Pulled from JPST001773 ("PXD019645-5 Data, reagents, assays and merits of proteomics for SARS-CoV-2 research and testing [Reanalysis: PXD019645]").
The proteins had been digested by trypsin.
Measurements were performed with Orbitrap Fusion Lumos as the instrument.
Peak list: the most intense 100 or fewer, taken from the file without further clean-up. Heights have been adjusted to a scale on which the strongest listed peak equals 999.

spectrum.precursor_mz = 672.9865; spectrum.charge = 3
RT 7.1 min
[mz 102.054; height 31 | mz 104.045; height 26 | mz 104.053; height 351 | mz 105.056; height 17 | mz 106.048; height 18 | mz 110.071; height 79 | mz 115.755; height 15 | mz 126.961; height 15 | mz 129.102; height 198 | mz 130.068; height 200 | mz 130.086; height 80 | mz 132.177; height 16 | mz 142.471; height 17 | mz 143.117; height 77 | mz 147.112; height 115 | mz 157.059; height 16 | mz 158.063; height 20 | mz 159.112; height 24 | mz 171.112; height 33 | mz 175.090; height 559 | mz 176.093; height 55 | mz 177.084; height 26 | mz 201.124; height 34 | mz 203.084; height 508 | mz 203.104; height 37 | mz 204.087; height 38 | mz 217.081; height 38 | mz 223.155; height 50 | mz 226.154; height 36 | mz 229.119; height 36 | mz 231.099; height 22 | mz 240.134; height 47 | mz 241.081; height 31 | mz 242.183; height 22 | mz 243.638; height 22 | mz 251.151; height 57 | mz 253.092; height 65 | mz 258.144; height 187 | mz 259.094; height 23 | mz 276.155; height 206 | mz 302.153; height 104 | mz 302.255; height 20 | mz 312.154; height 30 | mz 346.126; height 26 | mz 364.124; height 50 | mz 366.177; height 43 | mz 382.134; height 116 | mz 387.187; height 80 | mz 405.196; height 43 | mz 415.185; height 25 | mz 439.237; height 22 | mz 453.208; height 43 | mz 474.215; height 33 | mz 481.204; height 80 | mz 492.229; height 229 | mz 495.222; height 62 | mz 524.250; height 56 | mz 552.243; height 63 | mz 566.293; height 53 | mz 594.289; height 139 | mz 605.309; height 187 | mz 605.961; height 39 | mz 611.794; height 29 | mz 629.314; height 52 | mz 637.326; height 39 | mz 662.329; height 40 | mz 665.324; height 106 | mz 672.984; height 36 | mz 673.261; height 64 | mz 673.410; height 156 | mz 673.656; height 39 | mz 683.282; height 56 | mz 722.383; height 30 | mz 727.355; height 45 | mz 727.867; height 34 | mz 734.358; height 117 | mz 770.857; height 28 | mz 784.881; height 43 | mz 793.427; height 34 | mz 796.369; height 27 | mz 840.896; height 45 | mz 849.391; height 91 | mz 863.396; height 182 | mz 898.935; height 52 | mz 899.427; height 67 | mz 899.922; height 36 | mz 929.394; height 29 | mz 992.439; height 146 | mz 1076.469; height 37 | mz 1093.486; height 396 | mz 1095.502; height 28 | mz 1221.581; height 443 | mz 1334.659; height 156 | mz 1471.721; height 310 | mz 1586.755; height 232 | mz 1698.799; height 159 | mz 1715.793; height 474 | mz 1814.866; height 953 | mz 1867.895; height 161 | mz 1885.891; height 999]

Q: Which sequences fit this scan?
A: MAVEDHLKTEEELSEEK
Match confidence: 99%

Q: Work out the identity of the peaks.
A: 102.054 Imm-E, 104.053 Imm-M, 105.056 Imm-M iso1, 110.071 Imm-H, 129.102 y1-H2O, 130.068 y2-NH3²⁺, 130.086 y1-NH3, 143.117 int(AV-CO), 147.112 y1, 171.112 int(AV), 175.090 a2, 176.093 a2 iso1, 201.124 int(LS), 203.084 b2, 203.104 y3²⁺, 204.087 b2 iso1, 217.081 int(SE), 223.155 int(HL-CO), 229.119 int(VE), 231.099 int(TE), 241.081 int(EE-H2O), 242.183 int(LK), 251.151 int(HL), 253.092 int(DH), 258.144 y2-H2O, 259.094 int(EE), 276.155 y2, 302.153 b3, 346.126 int(SEE), 364.124 int(EDH-H2O), 366.177 int(DHL), 382.134 int(EDH), 387.187 y3-H2O, 405.196 y3, 415.185 int(AVED), 474.215 y4-H2O, 481.204 int(VEDH), 492.229 y4, 495.222 int(EDHL), 605.309 y5, 672.984 precursor³⁺, 683.282 b6, 727.355 y12-H2O²⁺, 734.358 y6, 784.881 y13-H2O²⁺, 796.369 b7, 849.391 y14-H2O²⁺, 863.396 y7, 898.935 y15-H2O²⁺, 899.427 y15-NH3²⁺, 899.922 y15-NH3²⁺ iso1, 992.439 y8, 1076.469 y9-NH3, 1093.486 y9, 1221.581 y10, 1334.659 y11, 1471.721 y12, 1586.755 y13, 1715.793 y14, 1814.866 y15, 1867.895 y16-H2O, 1885.891 y16

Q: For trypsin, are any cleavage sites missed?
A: 1, on the C-terminal side of K8.

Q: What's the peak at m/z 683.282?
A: For m/z 683.282, the assignment is b6: the first 6 residues (MAVEDH), charge 1+.